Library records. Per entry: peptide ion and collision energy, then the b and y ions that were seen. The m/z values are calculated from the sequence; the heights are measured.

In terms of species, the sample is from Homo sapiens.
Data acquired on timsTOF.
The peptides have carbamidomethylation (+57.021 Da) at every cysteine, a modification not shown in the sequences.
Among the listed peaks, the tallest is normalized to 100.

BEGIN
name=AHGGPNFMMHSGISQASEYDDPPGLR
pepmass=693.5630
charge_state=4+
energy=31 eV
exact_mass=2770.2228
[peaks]
209.103(19.3) = b2;
327.682(18.4) = y6++;
345.224(31.7) = y3;
442.277(38.8) = y4;
466.727(19.7) = y8++;
531.249(6.9) = y9++;
539.330(100.0) = y5;
540.729(29.7) = b10++;
574.765(20.2) = y10++;
612.755(20.2) = b12++;
654.357(13.8) = y6;
669.298(13.7) = b13++;
681.310(19.5) = b7;
712.814(16.4) = b14++;
769.384(16.4) = y7;
776.843(32.4) = b15++;
812.351(19.8) = b8;
812.361(30.6) = b16++;
855.877(13.3) = b17++;
920.399(25.9) = b18++;
932.447(12.2) = y8;
1001.930(13.8) = b19++;
1061.490(16.0) = y9;
1116.957(29.5) = b21++;
1148.522(8.4) = y10;
1167.482(16.0) = b11;
1176.523(7.5) = y21++;
1219.559(6.4) = y11
END

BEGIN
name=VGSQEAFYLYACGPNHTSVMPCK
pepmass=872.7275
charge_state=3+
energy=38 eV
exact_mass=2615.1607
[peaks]
268.122(52.2) = y4++;
372.188(33.5) = b4;
404.196(65.2) = y3;
501.230(100.0) = b5;
535.237(46.6) = y4;
572.267(43.5) = b6;
585.773(47.8) = y10++;
719.336(27.3) = b7;
721.337(33.5) = y6;
729.818(93.2) = y13++;
811.350(49.7) = y14++;
822.385(49.1) = y7;
867.892(84.5) = y15++;
882.399(37.3) = b8;
949.423(57.1) = y16++;
995.483(18.6) = b9;
1022.958(72.7) = y17++;
1058.476(58.4) = y18++;
1122.997(46.6) = y19++;
1158.547(38.5) = b10;
1187.027(45.3) = y20++;
1230.543(22.4) = y21++;
1259.053(60.3) = y22++
END

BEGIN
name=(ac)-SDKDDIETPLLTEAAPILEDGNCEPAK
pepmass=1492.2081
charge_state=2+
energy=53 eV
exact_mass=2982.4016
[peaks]
488.199(100.0) = b4;
775.340(35.6) = y7;
946.400(37.5) = b8;
1156.537(35.6) = b10;
1370.669(83.6) = b12;
1641.785(34.6) = b15
END

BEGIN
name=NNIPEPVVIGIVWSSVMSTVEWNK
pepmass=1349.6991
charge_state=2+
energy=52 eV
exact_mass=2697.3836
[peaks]
229.093(67.3) = b2;
342.177(100.0) = b3;
439.230(47.3) = b4;
568.273(45.5) = b5;
576.278(60.9) = y4;
764.394(67.3) = b7;
863.462(54.5) = b8;
976.546(42.7) = b9;
994.466(85.4) = y8;
1033.568(54.5) = b10;
1093.535(60.9) = y9;
1146.652(38.2) = b11;
1180.567(52.7) = y10;
1245.720(79.1) = b12;
1267.599(49.1) = y11
END

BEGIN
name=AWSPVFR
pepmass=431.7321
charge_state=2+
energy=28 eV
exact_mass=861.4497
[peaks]
258.124(7.3) = b2;
322.187(28.8) = y2;
345.156(25.2) = b3;
421.256(20.1) = y3;
518.309(73.1) = y4;
541.277(12.6) = b5;
605.341(100.0) = y5;
791.420(9.2) = y6
END

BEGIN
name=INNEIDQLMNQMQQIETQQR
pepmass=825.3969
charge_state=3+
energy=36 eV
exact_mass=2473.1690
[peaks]
216.122(33.3) = y3++;
228.134(21.3) = b2;
303.178(30.1) = y2;
342.177(20.4) = b3;
387.709(28.2) = y6++;
431.236(23.4) = y3;
451.738(22.2) = y7++;
471.220(41.4) = b4;
515.767(27.1) = y8++;
532.284(50.9) = y4;
581.288(47.9) = y9++;
584.304(44.2) = b5;
645.317(19.9) = y10++;
661.326(100.0) = y5;
699.331(22.2) = b6;
702.338(24.8) = y11++;
767.859(16.9) = y12++;
774.410(38.2) = y6;
824.401(49.1) = y13++;
827.389(26.9) = b7;
888.430(19.4) = y14++;
902.469(31.5) = y7;
940.473(34.5) = b8;
945.943(31.9) = y15++;
1002.485(7.9) = y16++;
1030.528(31.7) = y8;
1071.514(26.6) = b9;
1124.028(25.5) = y18++;
1161.568(20.8) = y9;
1185.557(12.5) = b10;
1289.627(8.6) = y10;
1313.615(18.1) = b11;
1403.670(15.1) = y11;
1444.656(6.7) = b12;
1534.710(13.7) = y12;
1572.714(9.5) = b13
END

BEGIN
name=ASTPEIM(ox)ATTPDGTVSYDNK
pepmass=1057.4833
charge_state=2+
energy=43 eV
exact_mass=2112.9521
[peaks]
599.304(100.0) = b6;
626.278(61.9) = y5;
826.394(62.7) = y7;
998.443(50.0) = y9;
1116.524(57.6) = b11;
1368.628(58.5) = y13
END

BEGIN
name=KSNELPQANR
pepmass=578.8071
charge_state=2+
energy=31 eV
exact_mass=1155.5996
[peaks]
289.162(32.2) = y2;
360.199(28.7) = y3;
459.220(13.2) = b4;
488.258(23.7) = y4;
572.304(38.2) = b5;
585.310(100.0) = y5;
669.357(24.9) = b6;
698.394(21.4) = y6;
797.415(14.5) = b7;
827.437(13.6) = y7;
868.452(9.8) = b8;
941.480(28.7) = y8;
982.495(24.0) = b9;
1028.512(51.1) = y9
END

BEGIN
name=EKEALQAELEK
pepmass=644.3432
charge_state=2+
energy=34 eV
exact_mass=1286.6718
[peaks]
387.187(45.5) = b3;
458.225(57.7) = b4;
518.282(46.3) = y4;
589.319(63.4) = y5;
717.378(68.3) = y6;
830.462(57.7) = y7;
901.499(100.0) = y8;
1012.531(31.7) = b9;
1030.542(27.6) = y9;
1141.573(32.5) = b10;
1158.636(32.5) = y10
END

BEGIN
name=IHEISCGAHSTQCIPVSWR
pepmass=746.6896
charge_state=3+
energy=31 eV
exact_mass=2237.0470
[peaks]
251.150(75.8) = b2;
361.198(29.1) = y2;
380.193(84.9) = b3;
399.184(46.1) = b7++;
448.230(31.5) = y3;
493.277(33.3) = b4;
503.232(55.8) = b9++;
523.266(44.2) = y8++;
546.748(70.9) = b10++;
547.299(40.6) = y4;
580.309(54.5) = b5;
597.272(60.6) = b11++;
617.306(32.1) = y10++;
644.352(84.9) = y5;
661.301(53.3) = b12++;
685.835(52.1) = y11++;
740.340(100.0) = b6;
741.317(67.3) = b13++;
797.859(49.1) = b14++;
846.385(63.6) = b15++;
868.398(32.7) = b8;
873.396(30.3) = y15++;
895.919(29.1) = b16++;
994.459(73.3) = y17++;
1005.457(46.1) = b9;
1045.525(34.5) = y8;
1146.572(32.7) = y9
END

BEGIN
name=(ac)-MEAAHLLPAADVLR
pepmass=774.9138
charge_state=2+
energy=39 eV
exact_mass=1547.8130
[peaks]
288.203(13.0) = y2;
303.101(23.1) = b2;
374.138(26.4) = b3;
387.271(52.6) = y3;
445.175(26.7) = b4;
502.298(19.8) = y4;
573.336(16.3) = y5;
582.234(57.0) = b5;
644.373(18.5) = y6;
695.318(58.8) = b6;
741.425(100.0) = y7;
808.402(48.5) = b7;
854.509(35.5) = y8;
967.594(45.6) = y9;
1047.529(11.2) = b10;
1104.652(17.0) = y10;
1162.556(22.5) = b11;
1175.690(11.0) = y11;
1246.727(11.9) = y12;
1374.709(7.9) = b13
END

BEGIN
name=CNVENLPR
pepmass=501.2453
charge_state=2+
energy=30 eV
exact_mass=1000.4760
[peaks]
272.172(18.8) = y2;
275.081(27.0) = b2;
374.149(17.6) = b3;
385.256(26.3) = y3;
499.299(58.5) = y4;
503.192(11.3) = b4;
617.235(19.0) = b5;
628.341(100.0) = y5;
727.410(16.1) = y6;
730.319(6.0) = b6;
841.453(20.5) = y7
END

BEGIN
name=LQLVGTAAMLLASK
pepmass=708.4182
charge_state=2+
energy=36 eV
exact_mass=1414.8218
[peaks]
234.145(30.9) = y2;
242.150(83.4) = b2;
305.182(45.3) = y3;
355.234(48.6) = b3;
418.266(56.9) = y4;
454.302(26.0) = b4;
511.324(37.0) = b5;
531.350(37.6) = y5;
612.372(43.7) = b6;
662.391(21.5) = y6;
683.409(59.1) = b7;
733.428(100.0) = y7;
754.446(28.7) = b8;
804.465(33.2) = y8;
885.486(71.8) = b9;
905.512(36.5) = y9;
962.534(82.3) = y10;
1061.602(42.5) = y11;
1174.686(25.4) = y12
END